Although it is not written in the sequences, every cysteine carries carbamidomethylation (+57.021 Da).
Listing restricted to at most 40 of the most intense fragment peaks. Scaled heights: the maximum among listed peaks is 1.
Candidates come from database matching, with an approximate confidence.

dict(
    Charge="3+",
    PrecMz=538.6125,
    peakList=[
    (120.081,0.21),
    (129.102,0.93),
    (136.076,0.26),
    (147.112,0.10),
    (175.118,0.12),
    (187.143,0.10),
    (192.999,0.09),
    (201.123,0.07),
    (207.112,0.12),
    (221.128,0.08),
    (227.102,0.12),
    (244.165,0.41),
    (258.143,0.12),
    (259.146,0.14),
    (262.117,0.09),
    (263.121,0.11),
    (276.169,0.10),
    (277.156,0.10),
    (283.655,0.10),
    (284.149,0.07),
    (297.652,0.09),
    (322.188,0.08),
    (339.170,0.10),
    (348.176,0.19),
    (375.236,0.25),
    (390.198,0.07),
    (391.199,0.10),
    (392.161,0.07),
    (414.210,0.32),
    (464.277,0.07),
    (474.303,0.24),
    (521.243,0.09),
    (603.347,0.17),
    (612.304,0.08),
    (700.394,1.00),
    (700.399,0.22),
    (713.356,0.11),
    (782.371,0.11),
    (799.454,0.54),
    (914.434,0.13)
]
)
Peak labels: y(1) (175.118) | y(3) (375.236) | y(4) (474.303) | y(5) (603.347) | y(6) (700.399) | b(3) (414.210) | b(5) (612.304) | b(6) (713.356) | b(8) (914.434) | b(5)-H2O 2+ (297.652) | b(6)-H2O 2+ (348.176)
Best candidate: (+42.01)-RTNPTTSNPEVSIR 0.99
Modifications: acetylation on the N-terminus
Molecular formula: C66H112N22O25
Theoretical neutral mass: 1612.8169 Da
Share of listed intensity explained: 26%
Bond coverage: 8 of 13
Protein's organism: Arabidopsis thaliana

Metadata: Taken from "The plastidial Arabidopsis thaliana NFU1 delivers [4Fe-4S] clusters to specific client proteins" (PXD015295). Sample organism: Arabidopsis thaliana. Proteolytic enzyme: trypsin. The data come from Q Exactive. Where isotope peaks gave a fragment's charge, it was converted to its singly charged m/z.